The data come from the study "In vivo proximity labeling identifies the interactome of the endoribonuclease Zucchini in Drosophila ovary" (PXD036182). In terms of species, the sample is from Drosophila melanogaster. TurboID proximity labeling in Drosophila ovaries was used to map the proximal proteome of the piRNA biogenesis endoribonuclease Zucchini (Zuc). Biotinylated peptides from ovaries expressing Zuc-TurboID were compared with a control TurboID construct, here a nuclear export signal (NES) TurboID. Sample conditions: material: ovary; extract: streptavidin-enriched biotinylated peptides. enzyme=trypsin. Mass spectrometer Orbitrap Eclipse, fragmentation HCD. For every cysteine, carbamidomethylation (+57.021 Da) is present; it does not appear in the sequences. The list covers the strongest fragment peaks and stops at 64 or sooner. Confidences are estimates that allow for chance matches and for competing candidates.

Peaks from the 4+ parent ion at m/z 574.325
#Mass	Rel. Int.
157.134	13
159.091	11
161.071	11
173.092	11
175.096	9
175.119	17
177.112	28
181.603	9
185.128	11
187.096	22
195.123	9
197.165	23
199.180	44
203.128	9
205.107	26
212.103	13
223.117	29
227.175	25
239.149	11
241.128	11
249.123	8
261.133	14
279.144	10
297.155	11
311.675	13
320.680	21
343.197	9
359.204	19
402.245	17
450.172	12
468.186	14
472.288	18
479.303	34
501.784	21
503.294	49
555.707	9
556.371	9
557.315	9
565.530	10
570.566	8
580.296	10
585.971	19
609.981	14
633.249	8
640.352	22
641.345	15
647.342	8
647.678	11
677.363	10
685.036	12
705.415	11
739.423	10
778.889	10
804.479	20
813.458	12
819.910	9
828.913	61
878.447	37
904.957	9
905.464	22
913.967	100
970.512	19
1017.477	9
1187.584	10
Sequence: KLLIAVTSDRGLCGAVHTGVAR
P(correct): 99%
Elemental formula: C98H172N32O29S
Calculated mass: 2293.2689 Da
Explained intensity: 50%
Bonds covered: 11 of 21
Measured neutral mass: 2293.271 Da
Identified fragments:
  175.119 y1
  402.245 y4
  503.294 y5
  640.352 y6
  320.680 y6++
  739.423 y7
  677.363 y13++
  828.913 y16++
  878.447 y17++
  585.971 y17+++
  913.967 y18++
  970.512 y19++
  647.342 y19+++
  685.036 y20+++
  311.675 y6-H2O++
  819.910 y16-H2O++
  904.957 y18-H2O++
  905.464 y18-NH3++
  157.134 int. IA-CO
  185.128 int. IA
  199.180 int. LL-CO
  227.175 int. LL
  647.678 y19+++ isotope